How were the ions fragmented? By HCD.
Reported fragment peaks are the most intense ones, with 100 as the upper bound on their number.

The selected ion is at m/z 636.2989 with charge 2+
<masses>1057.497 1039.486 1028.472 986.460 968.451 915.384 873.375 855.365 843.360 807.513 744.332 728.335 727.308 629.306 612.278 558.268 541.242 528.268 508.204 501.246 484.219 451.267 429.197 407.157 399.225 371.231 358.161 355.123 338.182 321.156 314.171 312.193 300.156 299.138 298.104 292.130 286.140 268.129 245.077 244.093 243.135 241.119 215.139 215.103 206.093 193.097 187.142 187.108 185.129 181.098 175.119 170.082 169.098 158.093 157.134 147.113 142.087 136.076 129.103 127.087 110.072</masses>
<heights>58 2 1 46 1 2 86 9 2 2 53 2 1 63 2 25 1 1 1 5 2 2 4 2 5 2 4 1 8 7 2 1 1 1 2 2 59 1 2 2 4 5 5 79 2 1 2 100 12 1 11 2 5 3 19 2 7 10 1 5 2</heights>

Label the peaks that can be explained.
175.119 → y1 +R
338.182 → y2 +Y
501.246 → y3 +Y
558.268 → y4 +G
629.306 → y5 +A
744.332 → y6 +D
873.375 → y7 +E
986.460 → y8 +L
1057.497 → y9 +A
215.103 → b2 +DV
286.140 → b3 +A
399.225 → b4 +L
528.268 → b5 +E
158.093 → y1-NH3
321.156 → y2-NH3
484.219 → y3-NH3
541.242 → y4-NH3
612.278 → y5-NH3
727.308 → y6-NH3
855.365 → y7-H2O
968.451 → y8-H2O
1039.486 → y9-H2O
268.129 → b3-H2O
187.108 → a2
371.231 → a4
157.134 → AL-CO internal
185.129 → AL internal
215.139 → LE-CO internal
243.135 → LE internal
244.093 → DAG internal
245.077 → ED internal
292.130 → AGY internal
314.171 → ALE internal
358.161 → LED internal
407.157 → DAGY internal
429.197 → ALED internal
136.076 → Imm-Y

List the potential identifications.
DVALEDAGYYR
P(correct): 99%

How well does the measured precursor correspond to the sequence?
Against the calculated m/z of 636.2988, the error is +0.2 ppm.